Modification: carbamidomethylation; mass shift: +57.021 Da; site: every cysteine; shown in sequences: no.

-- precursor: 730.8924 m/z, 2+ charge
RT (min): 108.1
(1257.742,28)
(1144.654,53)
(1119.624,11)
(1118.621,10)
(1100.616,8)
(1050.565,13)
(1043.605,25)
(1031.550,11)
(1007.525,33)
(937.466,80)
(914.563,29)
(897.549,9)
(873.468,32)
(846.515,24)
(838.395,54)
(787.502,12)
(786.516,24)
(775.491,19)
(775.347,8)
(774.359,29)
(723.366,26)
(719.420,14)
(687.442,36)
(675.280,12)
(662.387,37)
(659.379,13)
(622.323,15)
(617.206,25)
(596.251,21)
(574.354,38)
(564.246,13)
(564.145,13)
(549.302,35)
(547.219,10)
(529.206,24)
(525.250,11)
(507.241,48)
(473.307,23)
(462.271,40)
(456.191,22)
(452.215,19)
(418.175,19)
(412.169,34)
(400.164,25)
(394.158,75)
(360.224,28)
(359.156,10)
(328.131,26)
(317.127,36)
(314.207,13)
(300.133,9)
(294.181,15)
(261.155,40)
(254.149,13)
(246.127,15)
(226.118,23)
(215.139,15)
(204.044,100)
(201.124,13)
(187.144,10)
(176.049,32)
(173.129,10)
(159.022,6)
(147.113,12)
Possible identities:
  [Carbamyl]-CITEQVLTLVNK - 0.99
Calculated monoisotopic mass: 1459.7705 Da; Mass error: -0.1 ppm; Cleavages seen: 11 of 11; Species: Homo sapiens
What each peak is: 147.11 [y1], 176.05 [a1], 204.04 [b1], 261.16 [y2], 314.21 [int(VLT)], 317.13 [b2], 359.16 [int(TEQ)], 360.22 [y3], 400.16 [b3-H2O], 418.18 [b3], 473.31 [y4], 529.21 [b4-H2O], 547.22 [b4], 574.35 [y5], 675.28 [b5], 687.44 [y6], 786.52 [y7], 897.55 [y8-NH3], 914.56 [y8], 1043.61 [y9], 1144.65 [y10], 1257.74 [y11]

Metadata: The specimen is from Homo sapiens. Sample details: strain: NB4; material: cells; medium: RPMI-1640; method: label-free nanoLC-MS/MS, Q Exactive, Top10 HCD. Fragmentation = HCD.